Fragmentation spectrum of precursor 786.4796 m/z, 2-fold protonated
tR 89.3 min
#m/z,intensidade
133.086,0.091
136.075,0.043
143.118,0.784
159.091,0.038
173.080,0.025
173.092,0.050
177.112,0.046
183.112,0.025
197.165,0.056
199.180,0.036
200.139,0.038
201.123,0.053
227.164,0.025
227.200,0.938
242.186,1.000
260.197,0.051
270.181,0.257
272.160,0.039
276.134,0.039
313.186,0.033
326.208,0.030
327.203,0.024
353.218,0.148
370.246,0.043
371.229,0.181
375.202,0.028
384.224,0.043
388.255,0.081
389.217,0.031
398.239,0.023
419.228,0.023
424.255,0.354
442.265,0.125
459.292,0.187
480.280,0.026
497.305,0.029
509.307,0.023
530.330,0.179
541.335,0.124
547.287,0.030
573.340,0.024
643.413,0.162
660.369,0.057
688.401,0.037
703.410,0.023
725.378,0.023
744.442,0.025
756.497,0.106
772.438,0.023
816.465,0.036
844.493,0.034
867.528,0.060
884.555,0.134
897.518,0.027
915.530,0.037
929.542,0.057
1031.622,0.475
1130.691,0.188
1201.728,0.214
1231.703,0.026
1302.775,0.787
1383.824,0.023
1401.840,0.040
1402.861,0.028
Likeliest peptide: (cam)-LVTAVFQILAAQLK
Match confidence: highly likely, 85%
Not ruled out: another sequence or form [less likely, 15%]
Modifications: carbamidomethylation on the N-terminus; Error: -0.0 ppm; Precursor neutral mass: 1570.945 Da; Order taken from the database: L13-K14
Matched peaks:
242.186: a2
1302.775: y12
143.118: a1
1031.622: y9
424.255: b4-18
270.181: b2
1201.728: y11
1130.691: y10
459.292: y4
371.229: b3
530.330: y5
643.413: y6
353.218: b3-18
884.555: y8
442.265: b4
541.335: b5
756.497: y7
388.255: y3
867.528: y8-17
929.542: b8
201.123: int VT
260.197: y2
173.092: int TA
370.246: y3-18
384.224: int LAAQ
1401.840: y13
272.160: int VTA
276.134: int FQ
688.401: b6
816.465: b7
313.186: int AQL
389.217: int FQI
375.202: int VFQ
183.112: int VT-18
1383.824: y13-18
419.228: int TAVF

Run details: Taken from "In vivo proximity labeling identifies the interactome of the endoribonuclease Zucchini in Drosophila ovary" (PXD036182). Source organism: Drosophila melanogaster. Sample details: material: ovary; genotype: transgenic Zucchini-TurboID; treatment: bait: Zucchini-TurboID; extract: streptavidin-enriched biotinylated peptides. Peptides were generated by digestion with trypsin. How were the spectra acquired? On Orbitrap Eclipse, using HCD.